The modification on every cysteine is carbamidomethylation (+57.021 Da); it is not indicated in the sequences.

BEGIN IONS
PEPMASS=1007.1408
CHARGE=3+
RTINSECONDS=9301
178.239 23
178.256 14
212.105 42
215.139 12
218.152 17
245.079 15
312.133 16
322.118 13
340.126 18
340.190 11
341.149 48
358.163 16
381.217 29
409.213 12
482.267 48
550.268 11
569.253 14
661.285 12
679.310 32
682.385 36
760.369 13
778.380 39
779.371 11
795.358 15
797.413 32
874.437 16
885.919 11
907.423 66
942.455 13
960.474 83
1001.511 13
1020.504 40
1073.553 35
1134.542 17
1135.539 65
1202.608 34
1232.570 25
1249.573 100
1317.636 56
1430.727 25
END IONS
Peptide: N[Deamidated]SHPIEVEIDNPNELDEIYDSITYAK
Conf.: 95%
Error: +0.8 ppm
Share of listed intensity explained: 87%
Bonds covered: 18 of 25
Protein's organism: Caenorhabditis elegans
Measured neutral mass: 3018.401 Da
Order not fixed by the main ion series: N1-H3, P4-I5, P12-E14, S21-I22, A25-K26
Annotation:
y2 218.152
y3 381.217
y4 482.267
y6 682.385
y7 797.413
y8 960.474
y9 1073.553
y10 1202.608
y11 1317.636
y12 1430.727
b3 340.126
b5 550.268
b6 679.310
b7 778.380
b8 907.423
b9 1020.504
b10 1135.539
b11 1249.573
b14^2 795.358
y8-H2O 942.455
b3-H2O 322.118
b7-H2O 760.369
b11-NH3 1232.570
a3 312.133
int(NP) 212.105
int(IT) 215.139
int(DE) 245.079
int(PIE) 340.190
int(PNE) 341.149
int(EVE) 358.163

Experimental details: The sample analysed here came from Caenorhabditis elegans. Experimental condition: material: whole body; genotype: wild type; treatment: Pseudomonas lurida MYb11; time: 12 h post L4 (young adult); medium: peptone-free medium plates. Proteolytic enzyme: trypsin. For these measurements the instrument was Orbitrap Fusion Lumos and fragmentation was done by HCD.